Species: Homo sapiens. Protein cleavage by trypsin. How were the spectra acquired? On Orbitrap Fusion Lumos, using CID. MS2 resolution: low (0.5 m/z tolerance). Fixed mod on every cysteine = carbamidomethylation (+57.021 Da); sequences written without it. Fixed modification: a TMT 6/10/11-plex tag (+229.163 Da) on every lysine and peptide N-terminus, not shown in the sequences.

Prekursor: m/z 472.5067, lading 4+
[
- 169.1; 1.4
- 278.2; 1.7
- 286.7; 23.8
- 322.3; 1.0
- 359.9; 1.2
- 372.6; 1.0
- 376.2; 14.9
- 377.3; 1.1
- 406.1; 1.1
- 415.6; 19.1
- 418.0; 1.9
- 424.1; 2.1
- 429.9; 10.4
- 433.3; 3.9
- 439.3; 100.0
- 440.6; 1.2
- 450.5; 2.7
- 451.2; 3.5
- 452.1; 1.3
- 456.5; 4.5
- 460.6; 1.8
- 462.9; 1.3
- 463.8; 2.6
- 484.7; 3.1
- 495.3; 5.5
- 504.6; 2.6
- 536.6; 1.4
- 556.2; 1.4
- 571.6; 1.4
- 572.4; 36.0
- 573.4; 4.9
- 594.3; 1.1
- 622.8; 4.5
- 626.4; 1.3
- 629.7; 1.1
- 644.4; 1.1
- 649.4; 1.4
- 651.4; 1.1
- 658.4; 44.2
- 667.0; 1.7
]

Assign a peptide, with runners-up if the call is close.
GMHYLHM[+15.9949]EAPVK
How sure: 99%
Close rivals: none

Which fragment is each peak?
286.7 y3++ | 376.2 y1+ | 377.3 y1+ 13C | 415.6 b8+++ | 439.3 b9+++ | 451.2 y6-H2O++ | 504.6 b11+++ | 572.4 y3+ | 573.4 y3+ 13C | 622.8 b8++ | 658.4 b9++

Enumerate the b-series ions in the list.
b8, b9 and b11.

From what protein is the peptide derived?
Mitogen-activated protein kinase kinase kinase 20 (MAP3K20, Q9NYL2), residues 117 to 128.

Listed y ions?
y1 and y3.

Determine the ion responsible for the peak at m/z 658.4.
m/z 658.4 is labelled b9++, which refers to the first 9 residues (GMHYLHMEA), charge 2+.